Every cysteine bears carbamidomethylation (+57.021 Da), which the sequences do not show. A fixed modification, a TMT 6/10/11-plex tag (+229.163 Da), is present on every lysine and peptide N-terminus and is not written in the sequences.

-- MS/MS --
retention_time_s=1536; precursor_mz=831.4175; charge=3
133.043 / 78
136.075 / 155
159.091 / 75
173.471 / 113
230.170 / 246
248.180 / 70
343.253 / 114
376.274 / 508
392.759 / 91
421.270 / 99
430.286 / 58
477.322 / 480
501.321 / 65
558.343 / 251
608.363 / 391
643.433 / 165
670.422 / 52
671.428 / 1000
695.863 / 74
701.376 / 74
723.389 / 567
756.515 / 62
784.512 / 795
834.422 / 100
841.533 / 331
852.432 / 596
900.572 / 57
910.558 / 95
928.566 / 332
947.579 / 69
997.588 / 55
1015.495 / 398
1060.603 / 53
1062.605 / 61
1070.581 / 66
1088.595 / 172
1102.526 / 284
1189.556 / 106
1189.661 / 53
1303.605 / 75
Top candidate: LSAGLIGSCTNSSYEDMTK - confident, 99%
Modified residues: only the fixed ones
Chemical formula: C99[13C]8H176N24[15N]2O37S2
Monoisotopic mass: 2491.2340 Da
Protein match: Aconitate hydratase, mitochondrial (CTHT_0062780, G0SE79)
Explained peaks:
671.428 b(5)
784.512 b(6)
852.432 y(5)
723.389 y(4)
376.274 y(1)
477.322 y(2)
1015.495 y(6)
608.363 y(3)
928.566 b(8)
841.533 b(7)
1102.526 y(7)
558.343 b(4)
230.170 tag ion
1088.595 b(9)
643.433 a(5)
136.075 Y immonium
343.253 b(1)
1189.556 y(8)
834.422 y(5)-H2O
910.558 b(8)-H2O
133.043 C(cam) immonium
1303.605 y(9)
1070.581 b(9)-H2O
501.321 b(3)
756.515 a(6)
430.286 b(2)
900.572 a(8)
1060.603 a(9)

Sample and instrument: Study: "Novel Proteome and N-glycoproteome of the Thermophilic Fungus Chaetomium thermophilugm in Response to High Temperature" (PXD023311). The biological material was derived from Thermochaetoides thermophila. Protease used: trypsin. Spectra were acquired by HCD fragmentation; the instrument was Q Exactive Plus.